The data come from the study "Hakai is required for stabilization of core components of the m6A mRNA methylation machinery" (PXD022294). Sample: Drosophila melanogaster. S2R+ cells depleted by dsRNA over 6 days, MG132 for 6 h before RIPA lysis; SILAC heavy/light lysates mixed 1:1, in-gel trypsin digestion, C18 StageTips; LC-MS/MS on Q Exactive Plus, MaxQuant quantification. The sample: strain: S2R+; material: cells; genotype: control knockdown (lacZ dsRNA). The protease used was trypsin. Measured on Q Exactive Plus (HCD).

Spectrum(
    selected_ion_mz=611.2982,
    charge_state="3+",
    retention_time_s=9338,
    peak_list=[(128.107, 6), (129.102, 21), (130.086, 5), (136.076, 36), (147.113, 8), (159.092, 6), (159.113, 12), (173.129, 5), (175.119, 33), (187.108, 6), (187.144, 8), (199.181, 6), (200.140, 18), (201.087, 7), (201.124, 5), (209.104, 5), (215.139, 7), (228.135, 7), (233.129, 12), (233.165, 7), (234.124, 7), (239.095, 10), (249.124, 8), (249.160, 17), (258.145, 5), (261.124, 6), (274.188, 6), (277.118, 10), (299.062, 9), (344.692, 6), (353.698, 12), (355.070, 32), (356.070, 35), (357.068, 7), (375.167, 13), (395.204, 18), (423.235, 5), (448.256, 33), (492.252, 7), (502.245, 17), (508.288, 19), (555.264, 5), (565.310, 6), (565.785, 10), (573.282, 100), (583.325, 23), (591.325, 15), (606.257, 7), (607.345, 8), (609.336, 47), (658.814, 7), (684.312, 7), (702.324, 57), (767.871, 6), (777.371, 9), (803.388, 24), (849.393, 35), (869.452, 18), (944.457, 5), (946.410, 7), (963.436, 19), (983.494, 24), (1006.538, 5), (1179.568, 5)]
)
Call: SVAHITPYNFEAC[+125.0477]VR, probability 99%
Mods: N-ethylmaleimide on C13 | Mass error: +0.3 ppm | Intensity explained: 63% | Cleavages seen: 13 of 14 | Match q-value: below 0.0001 | Neutral mass: 1830.873 Da
Ion assignments:
- 136.076: imm. Y
- 159.113: a2
- 175.119: y1
- 187.108: b2
- 187.144: internal IT-CO
- 201.087: internal EA
- 209.104: internal AH
- 215.139: internal IT
- 233.129: internal PY-CO
- 249.124: internal FE-CO
- 258.145: b3
- 261.124: internal PY
- 274.188: y2
- 277.118: internal FE
- 344.692: b7-H2O++
- 353.698: b7++
- 375.167: internal PYN
- 395.204: b4
- 423.235: internal AHIT
- 492.252: b9++
- 502.245: y3
- 508.288: b5
- 565.785: b10++
- 573.282: y4
- 591.325: b6-H2O
- 609.336: b6
- 684.312: y5-H2O
- 702.324: y5
- 849.393: y6
- 869.452: b8
- 946.410: y7-NH3
- 963.436: y7
- 983.494: b9